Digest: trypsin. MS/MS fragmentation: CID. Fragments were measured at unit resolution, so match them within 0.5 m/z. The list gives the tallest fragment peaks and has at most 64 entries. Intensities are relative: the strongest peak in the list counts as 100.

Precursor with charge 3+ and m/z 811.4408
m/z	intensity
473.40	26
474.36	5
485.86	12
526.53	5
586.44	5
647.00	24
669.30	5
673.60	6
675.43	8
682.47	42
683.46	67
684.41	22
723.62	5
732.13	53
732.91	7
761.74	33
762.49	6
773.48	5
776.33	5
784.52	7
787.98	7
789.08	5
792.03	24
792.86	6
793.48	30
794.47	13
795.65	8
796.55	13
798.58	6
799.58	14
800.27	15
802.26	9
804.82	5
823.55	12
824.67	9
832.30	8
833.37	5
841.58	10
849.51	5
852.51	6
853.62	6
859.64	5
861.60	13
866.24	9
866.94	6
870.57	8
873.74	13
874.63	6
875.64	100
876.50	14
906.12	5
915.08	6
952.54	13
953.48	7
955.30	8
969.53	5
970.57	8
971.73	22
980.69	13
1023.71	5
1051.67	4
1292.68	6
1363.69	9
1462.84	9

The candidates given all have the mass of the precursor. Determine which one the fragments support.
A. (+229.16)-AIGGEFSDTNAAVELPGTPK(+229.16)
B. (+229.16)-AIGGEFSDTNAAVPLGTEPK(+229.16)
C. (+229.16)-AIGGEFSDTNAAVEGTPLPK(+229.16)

Answer: C

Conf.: 99%
Annotated peaks:
ion	m/z
y(2)	473.40
y(2) iso1	474.36
y(7)(2+)	485.86
y(3)	586.44
b(11)(2+)	647.00
b(12)(2+)	682.47
y(4)	683.46
y(4) iso1	684.41
b(13)(2+)	732.13
y(5)	784.52
b(14)(2+)	796.55
y(6)-18	823.55
y(6)	841.58
b(16)(2+)	875.64
b(17)-18(2+)	915.08
y(7)-18	952.54
y(7)-18 iso1	953.48
y(7)	970.57
b(18)-18(2+)	971.73
b(18)(2+)	980.69
y(8)-18	1051.67
b(11)	1292.68
b(12)	1363.69
b(13)	1462.84